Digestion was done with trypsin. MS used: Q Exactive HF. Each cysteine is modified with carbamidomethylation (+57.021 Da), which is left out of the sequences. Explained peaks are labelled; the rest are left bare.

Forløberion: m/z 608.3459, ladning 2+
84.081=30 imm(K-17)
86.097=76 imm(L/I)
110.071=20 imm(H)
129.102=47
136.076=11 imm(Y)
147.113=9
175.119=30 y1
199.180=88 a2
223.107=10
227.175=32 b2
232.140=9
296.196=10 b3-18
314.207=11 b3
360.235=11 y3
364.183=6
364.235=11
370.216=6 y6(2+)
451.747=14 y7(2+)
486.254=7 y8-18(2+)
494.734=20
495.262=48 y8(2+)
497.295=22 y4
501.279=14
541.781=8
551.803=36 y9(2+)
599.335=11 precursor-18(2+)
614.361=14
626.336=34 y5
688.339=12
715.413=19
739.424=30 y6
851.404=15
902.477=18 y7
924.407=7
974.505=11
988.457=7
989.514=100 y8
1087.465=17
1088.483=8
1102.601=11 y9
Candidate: ILSYIEHGKR
P(correct): 99%
Modifications: none | Elemental formula: C55H90N16O15 | Calculated monoisotopic mass: 1214.6772 Da | Precursor mass error: +0.1 ppm | Explained intensity: 73% | Backbone bonds with an ion: 8 of 9